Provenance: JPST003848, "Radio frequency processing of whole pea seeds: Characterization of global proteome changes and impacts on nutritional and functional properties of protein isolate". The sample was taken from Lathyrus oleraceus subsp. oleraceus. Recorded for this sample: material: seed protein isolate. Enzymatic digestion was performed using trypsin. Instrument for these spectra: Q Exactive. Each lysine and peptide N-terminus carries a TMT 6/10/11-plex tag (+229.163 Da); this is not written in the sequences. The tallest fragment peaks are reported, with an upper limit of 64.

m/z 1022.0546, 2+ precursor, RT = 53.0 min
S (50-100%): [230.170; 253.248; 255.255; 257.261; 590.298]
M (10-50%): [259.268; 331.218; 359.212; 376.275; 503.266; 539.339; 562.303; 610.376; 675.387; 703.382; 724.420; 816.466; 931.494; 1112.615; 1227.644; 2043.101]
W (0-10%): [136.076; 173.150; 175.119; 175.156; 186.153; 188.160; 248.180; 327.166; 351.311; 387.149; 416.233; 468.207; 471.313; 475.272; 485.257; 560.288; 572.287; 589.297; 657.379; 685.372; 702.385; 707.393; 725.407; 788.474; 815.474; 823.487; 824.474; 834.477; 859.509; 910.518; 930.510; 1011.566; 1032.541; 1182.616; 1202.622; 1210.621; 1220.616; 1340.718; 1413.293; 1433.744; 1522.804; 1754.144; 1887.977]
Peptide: EGSSIIN(deam)TTSVNAYK - 99%
Elemental formula: C83[13C]8H149N19[15N]2O31 | Calculated monoisotopic mass: 2042.0937 Da | Share of listed intensity explained: 58% | Bond coverage: 14 of 14 | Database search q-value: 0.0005
Assigned peaks: 376.275 y1 +K; 539.339 y2 +Y; 610.376 y3 +A; 724.420 y4 +N; 823.487 y5 +V; 910.518 y6 +S; 1011.566 y7 +T; 1112.615 y8 +T; 1227.644 y9 +N(deam); 1340.718 y10 +I; 359.212 b1 +E; 416.233 b2 +G; 503.266 b3 +S; 590.298 b4 +S; 703.382 b5 +I; 816.466 b6 +I; 931.494 b7 +N(deam); 1032.541 b8 +T; 1220.616 b10 +TS; 1433.744 b12 +VN; 707.393 y4-NH3; 1210.621 y9-NH3; 485.257 b3-H2O; 572.287 b4-H2O; 685.372 b5-H2O; 331.218 a1; 475.272 a3; 562.303 a4; 675.387 a5; 788.474 a6; 2043.101 precursor; 136.076 immonium Y; 230.170 intact tag